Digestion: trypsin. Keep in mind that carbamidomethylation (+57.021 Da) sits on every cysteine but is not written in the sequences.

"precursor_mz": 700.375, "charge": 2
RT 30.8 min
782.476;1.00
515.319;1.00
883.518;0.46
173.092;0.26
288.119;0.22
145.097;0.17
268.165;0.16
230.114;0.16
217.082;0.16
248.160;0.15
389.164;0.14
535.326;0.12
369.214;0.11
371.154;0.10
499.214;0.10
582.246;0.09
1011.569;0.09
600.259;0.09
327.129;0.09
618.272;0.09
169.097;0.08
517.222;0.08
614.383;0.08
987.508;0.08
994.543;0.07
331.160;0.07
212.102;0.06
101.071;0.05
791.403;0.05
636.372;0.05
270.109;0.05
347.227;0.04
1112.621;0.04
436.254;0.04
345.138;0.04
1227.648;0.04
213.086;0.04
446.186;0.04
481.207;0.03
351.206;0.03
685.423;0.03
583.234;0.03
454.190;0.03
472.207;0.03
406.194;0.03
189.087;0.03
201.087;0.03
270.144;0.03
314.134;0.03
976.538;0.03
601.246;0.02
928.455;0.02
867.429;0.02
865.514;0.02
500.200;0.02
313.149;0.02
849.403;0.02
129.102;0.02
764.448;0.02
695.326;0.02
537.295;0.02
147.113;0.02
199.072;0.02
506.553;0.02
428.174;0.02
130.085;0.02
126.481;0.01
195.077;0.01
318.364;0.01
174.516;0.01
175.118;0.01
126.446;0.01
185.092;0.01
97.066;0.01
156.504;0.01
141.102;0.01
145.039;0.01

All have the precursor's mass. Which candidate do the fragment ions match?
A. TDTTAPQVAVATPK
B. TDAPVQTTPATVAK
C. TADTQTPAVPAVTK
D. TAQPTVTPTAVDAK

Which one? C, TADTQTPAVPAVTK. Compare the matched b and y ions: 4 for A, 4 for B, 16 for C and 3 for D.

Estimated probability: 0.99
Ions assigned: immonium Q = 101.071, y1-H2O = 129.102, y1-NH3 = 130.085, internal PA-CO = 141.102, a2 = 145.097, y1 = 147.113, internal PA = 169.097, b2 = 173.092, internal DT-CO = 189.087, internal DT-H2O = 199.072, internal TQ-H2O = 212.102, internal DT = 217.082, internal TQ = 230.114, y2 = 248.160, internal PAV = 268.165, b3-H2O = 270.109, internal TPA = 270.144, b3 = 288.119, internal TQT-H2O = 313.149, internal DTQ-H2O = 327.129, internal TQT = 331.160, internal DTQ = 345.138, y3 = 347.227, internal TPAV = 369.214, b4-H2O = 371.154, b4 = 389.164, internal PAVPA = 436.254, internal DTQT = 446.186, b5-H2O = 499.214, b5-NH3 = 500.200, y5 = 515.319, b5 = 517.222, internal PAVPAV = 535.326, b6-H2O = 600.259, b6-NH3 = 601.246, y6 = 614.383, b6 = 618.272, y7 = 685.423, y8 = 782.476, y9-H2O = 865.514, b9-H2O = 867.429, y9 = 883.518, y10-NH3 = 994.543, y10 = 1011.569, y11 = 1112.621, y12 = 1227.648